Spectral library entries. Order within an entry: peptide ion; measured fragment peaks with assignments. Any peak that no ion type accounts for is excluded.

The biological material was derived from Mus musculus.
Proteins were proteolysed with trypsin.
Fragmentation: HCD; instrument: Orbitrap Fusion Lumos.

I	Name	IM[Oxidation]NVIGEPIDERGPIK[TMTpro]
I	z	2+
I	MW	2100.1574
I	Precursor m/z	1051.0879
261.13,0.383(b(2))  311.17,0.370(b(3)-CH4SO)  375.17,0.377(b(3))  410.24,0.257(b(4)-CH4SO)  446.24,0.264(a(4))
451.32,0.452(y(1))  474.24,0.286(b(4))  664.90,0.399(y(9)^2)  718.48,0.232(y(4))  814.47,0.257(y(12)^2)
874.58,0.235(y(5))  1003.62,0.771(y(6))  1019.09,0.763(precursor-CH4SO^2)  1328.79,1.000(y(9))  1514.85,0.506(y(11))
1627.93,0.273(y(12))
Estimated probability: 99%

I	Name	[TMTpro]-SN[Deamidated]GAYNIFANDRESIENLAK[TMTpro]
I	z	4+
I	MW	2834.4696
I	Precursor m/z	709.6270
120.08,0.122(Imm-F)  136.08,0.465(Imm-Y)  278.11,0.167(internal-YN)  305.21,0.067(intact tag)  451.32,0.817(y(1))
507.27,0.112(b(2))  522.36,1.000(y(2))  564.29,0.143(b(3))  607.34,0.083(a(4))  635.33,0.747(b(4))
635.44,0.062(y(3))  796.93,0.082(y(11)^2)  798.40,0.298(b(5))  832.45,0.092(y(12)^2)  832.96,0.103(y(12)^2+i)
897.48,0.076(y(13)-NH3^2)  905.99,0.233(y(13)^2)  912.44,0.658(b(6))  922.94,0.184(b(14)^2)  979.49,0.136(b(15)^2)
1025.52,0.127(b(7))  1044.01,0.159(b(16)^2)  1044.51,0.277(b(16)^2+i)  1092.52,0.064(b(17)-NH3^2)  1101.02,0.317(b(17)^2)
Estimated probability: 98%

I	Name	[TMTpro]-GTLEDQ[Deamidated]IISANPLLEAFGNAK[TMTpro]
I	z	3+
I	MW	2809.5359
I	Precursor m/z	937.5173
305.22,0.134(intact tag)  451.32,0.421(y(1))  522.36,0.290(y(2))  693.42,0.387(y(4))  705.41,0.185(b(4))
820.44,0.514(b(5))  840.49,0.358(y(5))  911.53,0.236(y(6))  949.48,1.000(b(6))  1040.57,0.200(y(7))
1062.57,0.806(b(7))  1175.65,0.285(b(8))  1176.65,0.337(b(8)+i)
Estimated probability: 99%

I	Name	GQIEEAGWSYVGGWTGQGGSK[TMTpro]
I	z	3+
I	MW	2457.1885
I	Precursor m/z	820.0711
101.07,0.065(Imm-Q)  136.08,0.089(Imm-Y)  159.08,0.060(internal-TG)  159.09,0.449(Imm-W)  169.06,0.161(b(2)-NH3)
186.09,0.497(b(2))  216.11,0.058(internal-GW-CO)  223.11,0.067(internal-SY-CO)  243.11,0.050(internal-GQG)  243.13,0.094(internal-IE)
244.11,0.124(internal-GW)  251.10,0.081(internal-SY)  259.09,0.059(internal-EE)  287.14,0.066(internal-TGQ)  299.17,0.083(b(3))
301.13,0.109(internal-GGW)  305.22,0.108(intact tag)  372.18,0.062(internal-IEE)  381.73,0.129(y(5)-H2O^2)  402.18,0.081(internal-AGWS)
451.32,0.491(y(1))  538.35,0.272(y(2))  595.37,0.386(y(3))  634.39,0.049(y(4)-H2O)  652.40,1.000(y(4))
763.43,0.087(y(5)-NH3)  780.46,0.089(y(5))  837.48,0.360(y(6))  938.53,0.236(y(7))  1238.64,0.095(y(10))
Estimated probability: 99%